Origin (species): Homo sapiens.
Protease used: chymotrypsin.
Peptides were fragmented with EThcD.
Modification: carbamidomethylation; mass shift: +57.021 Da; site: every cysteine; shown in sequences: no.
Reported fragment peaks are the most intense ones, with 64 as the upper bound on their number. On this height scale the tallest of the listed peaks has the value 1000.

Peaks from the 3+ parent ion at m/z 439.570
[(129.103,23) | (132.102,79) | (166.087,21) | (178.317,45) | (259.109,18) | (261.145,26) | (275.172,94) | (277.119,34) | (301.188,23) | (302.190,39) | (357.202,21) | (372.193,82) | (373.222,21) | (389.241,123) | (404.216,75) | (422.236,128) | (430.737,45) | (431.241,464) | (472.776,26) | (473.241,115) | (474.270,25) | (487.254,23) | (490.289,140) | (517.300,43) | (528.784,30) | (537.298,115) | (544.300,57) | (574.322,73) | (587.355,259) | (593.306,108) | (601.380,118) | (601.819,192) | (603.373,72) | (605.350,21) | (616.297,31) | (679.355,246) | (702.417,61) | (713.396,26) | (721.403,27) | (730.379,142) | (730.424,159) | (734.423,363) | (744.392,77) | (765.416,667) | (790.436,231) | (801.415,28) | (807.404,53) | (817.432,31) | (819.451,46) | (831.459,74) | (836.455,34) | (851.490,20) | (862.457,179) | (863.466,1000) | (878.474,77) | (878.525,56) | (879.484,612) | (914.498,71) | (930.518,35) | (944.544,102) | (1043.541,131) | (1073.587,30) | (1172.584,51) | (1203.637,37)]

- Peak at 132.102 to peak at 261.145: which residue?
  Observed difference: 129.043. Matching residue: glutamate (E). Residue mass: 129.043.

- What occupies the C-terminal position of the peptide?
  Leucine or isoleucine, symbol L/I.

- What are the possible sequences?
  KEEIGKELEEL (confidence 99%)

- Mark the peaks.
  m/z 132.10: y1 +L
m/z 261.15: y2 +E
m/z 817.43: y7
m/z 930.52: y8 +I
m/z 487.25: z4
m/z 616.30: z5 +E
m/z 744.39: z6 +K
m/z 801.42: z7 +G
m/z 914.50: z8 +I
m/z 1043.54: z9 +E
m/z 1172.58: z10 +E
m/z 528.78: b9++
m/z 593.31: b10++ +E
m/z 275.17: c2 +KE
m/z 404.22: c3 +E
m/z 517.30: c4 +I
m/z 574.32: c5 +G
m/z 702.42: c6 +K
m/z 831.46: c7 +E
m/z 944.54: c8 +L
m/z 472.78: c8++
m/z 1073.59: c9 +E
m/z 537.30: c9++
m/z 601.82: c10++ +E
m/z 372.19: y6-NH3++